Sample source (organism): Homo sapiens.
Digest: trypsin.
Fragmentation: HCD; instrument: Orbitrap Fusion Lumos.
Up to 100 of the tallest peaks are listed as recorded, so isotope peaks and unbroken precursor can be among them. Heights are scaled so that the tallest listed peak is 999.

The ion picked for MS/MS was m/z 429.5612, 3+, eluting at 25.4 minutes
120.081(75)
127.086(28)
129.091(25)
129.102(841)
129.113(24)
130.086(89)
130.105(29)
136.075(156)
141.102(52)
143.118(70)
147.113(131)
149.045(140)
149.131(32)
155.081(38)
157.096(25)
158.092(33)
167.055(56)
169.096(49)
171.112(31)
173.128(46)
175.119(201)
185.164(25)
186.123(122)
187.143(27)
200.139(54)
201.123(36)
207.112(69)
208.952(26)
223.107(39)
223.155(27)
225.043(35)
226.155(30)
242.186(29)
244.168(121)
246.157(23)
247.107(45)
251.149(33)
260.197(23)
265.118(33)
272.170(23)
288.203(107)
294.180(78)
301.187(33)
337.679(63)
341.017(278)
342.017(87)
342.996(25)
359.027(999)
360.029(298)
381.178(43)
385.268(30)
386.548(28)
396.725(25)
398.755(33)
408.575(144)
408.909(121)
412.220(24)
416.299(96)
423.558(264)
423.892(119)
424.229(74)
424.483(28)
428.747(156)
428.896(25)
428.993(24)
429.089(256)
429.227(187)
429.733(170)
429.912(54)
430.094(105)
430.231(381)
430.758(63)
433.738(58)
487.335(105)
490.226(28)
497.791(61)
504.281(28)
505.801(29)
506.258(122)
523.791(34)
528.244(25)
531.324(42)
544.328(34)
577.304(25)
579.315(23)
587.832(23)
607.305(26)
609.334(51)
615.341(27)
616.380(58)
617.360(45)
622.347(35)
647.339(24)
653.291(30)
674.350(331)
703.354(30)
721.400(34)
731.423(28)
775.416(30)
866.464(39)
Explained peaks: 175.12: y1+; 288.20: y2+; 416.30: y3+; 487.34: y4+; 244.17: y4++; 616.38: y5+; 866.46: y7+; 433.74: y7++; 497.79: y8++; 579.32: y9++; 386.55: y9+++; 158.09: y1-NH3+; 200.14: y3-NH3++; 490.23: b4-H2O+; 653.29: b5-H2O+; 265.12: a2+; 423.56: precursor-H2O+++; 129.11: immonium R; 136.08: immonium Y; 423.89: precursor-H2O+++ iso1; 424.23: precursor-H2O+++ iso2
Putative IDs:
- EYKSYEAKLR (confidence 99%)
Precursor error: -3.8 ppm; Matched intensity: 19%; Bond coverage: 8 of 9; Source protein: Ribosomal L1 domain-containing protein 1 (RSL1D1, O76021); Residues: 138-147; Organism: Homo sapiens; Observed mass: 1285.662 Da; Order not shown by the fragments: S4-Y5